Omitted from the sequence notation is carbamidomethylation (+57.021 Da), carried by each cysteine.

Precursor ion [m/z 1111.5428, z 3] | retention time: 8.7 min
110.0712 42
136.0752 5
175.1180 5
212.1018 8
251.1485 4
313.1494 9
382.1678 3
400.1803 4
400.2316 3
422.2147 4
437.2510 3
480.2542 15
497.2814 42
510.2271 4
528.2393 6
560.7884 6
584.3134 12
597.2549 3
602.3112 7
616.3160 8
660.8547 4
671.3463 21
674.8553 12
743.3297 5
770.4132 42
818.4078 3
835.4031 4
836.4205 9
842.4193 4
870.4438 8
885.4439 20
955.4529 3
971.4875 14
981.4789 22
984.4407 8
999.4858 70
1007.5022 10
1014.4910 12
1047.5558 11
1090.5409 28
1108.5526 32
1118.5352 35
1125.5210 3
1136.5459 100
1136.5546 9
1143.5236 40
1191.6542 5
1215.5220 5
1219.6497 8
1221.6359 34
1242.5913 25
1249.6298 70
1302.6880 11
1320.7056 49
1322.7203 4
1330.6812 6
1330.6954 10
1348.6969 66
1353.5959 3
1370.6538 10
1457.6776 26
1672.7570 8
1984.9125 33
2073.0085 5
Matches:
1. EPGRPTPTYHLVPNTSQSQVEEDVSSPPQR: 0.99
Calculated monoisotopic mass: 3331.6069 Da
Precursor error: -0.1 ppm
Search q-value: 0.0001
Precursor neutral mass: 3331.607 Da
Order not shown by the fragments: E1-T8, P13-T15, S16-Q17, P28-Q29
Peak annotations:
110.0712,imm. H
136.0752,imm. Y
175.1180,y1
212.1018,b4-NH3²⁺
251.1485,int. HL
313.1494,int. PNT
400.1803,int. PNTS
400.2316,y3
422.2147,b4-H2O
480.2542,y4-NH3
497.2814,y4
528.2393,int. PNTSQ
584.3134,y5
616.3160,b11-H2O²⁺
671.3463,y6
674.8553,b12²⁺
770.4132,y7
818.4078,b8-H2O
836.4205,b8
885.4439,y8
971.4875,a9
981.4789,b9-H2O
984.4407,y18-NH3²⁺
999.4858,b9
1014.4910,y9
1108.5526,a10
1118.5352,b10-H2O
1125.5210,y10-H2O
1136.5459,b10
1143.5236,y10
1221.6359,a11
1242.5913,y11
1249.6298,b11
1320.7056,a12
1330.6954,b12-H2O
1348.6969,b12
1370.6538,y12
1457.6776,y13
1672.7570,y15
1984.9125,y18
2073.0085,b19-H2O

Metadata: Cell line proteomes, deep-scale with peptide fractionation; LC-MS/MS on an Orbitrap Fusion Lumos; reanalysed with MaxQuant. Protease for the digest: trypsin. Measurements were performed with Orbitrap Fusion Lumos as the instrument.